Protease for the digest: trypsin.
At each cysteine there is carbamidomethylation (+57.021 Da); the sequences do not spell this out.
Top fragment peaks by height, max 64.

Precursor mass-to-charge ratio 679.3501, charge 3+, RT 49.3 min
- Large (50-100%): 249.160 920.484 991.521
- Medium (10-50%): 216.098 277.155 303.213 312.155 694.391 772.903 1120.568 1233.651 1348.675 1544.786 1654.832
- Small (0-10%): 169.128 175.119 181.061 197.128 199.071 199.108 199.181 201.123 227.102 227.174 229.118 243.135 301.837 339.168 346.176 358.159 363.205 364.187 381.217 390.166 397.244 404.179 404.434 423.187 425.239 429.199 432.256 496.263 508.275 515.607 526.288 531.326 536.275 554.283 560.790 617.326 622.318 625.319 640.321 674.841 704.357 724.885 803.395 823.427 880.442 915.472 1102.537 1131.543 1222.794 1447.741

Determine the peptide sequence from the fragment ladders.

Precursor: m/z 679.3501; charge: 3+; neutral mass: 2035.028 Da.

From the C-terminus, the y series, with water plus one proton (19.018) as its origin:
y1 175.119: +156.101 = R
y2 303.213: +128.094 = K
y3 432.256: +129.043 = E
y4 531.326: +99.070 = V
y5 694.391: +163.065 = Y
y6 823.427: +129.036 = E
y7 920.484: +97.057 = P
y8 991.521: +71.037 = A
y9 1120.568: +129.047 = E
y10 1233.651: +113.083 = L/I
y11 1348.675: +115.024 = D
y12 1447.741: +99.066 = V
y13 1544.786: +97.045 = P
Subtract the last y ion from the whole peptide (MH+): 491.25 = an unread stretch

b ions in order from the N-terminus, measured from a proton (1.007):
b2 277.155: +276.148 = possibly L/I + Y
b3 364.187: +87.032 = S
b ion 803.395: +439.208 = an unread stretch

The complement of y 1544.786 lies 128.07 from b 364.187: Q

Together the steps give [276.148]SQPVDLEAPEYVEKR, with each open stretch written as its mass. L stands for leucine or isoleucine, which have the same mass.

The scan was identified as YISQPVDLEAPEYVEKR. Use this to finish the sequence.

276.148: YI, 276.147 by calculation
Its calculated mass is 2035.026 Da, and the precursor gives 2035.028.

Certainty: almost certain
Fragment assignments: y7 920.48, a2 249.16, y8 991.52, y13^2 772.90, y11 1348.68, internal PVD 312.16, y9 1120.57, b2 277.16, y13 1544.79, y10 1233.65, y14-18 1654.83, internal SQ 216.10, y5 694.39, y2 303.21, internal PVDL 425.24, internal PVDLEA 625.32, internal PVDLE 554.28, y1 175.12, y6 823.43, internal PV 197.13, y11^2 674.84, y4 531.33, internal IS 201.12, y15^2 880.44, y3 432.26, y12 1447.74, b7 803.40, y8^2 496.26, b3 364.19, internal DLEA 429.20, y10^2 617.33, internal DL 229.12, internal DLE 358.16, b3-18 346.18, internal LE 243.14, internal PE 227.10, internal PE-28 199.11, internal PEY 390.17, y9^2 560.79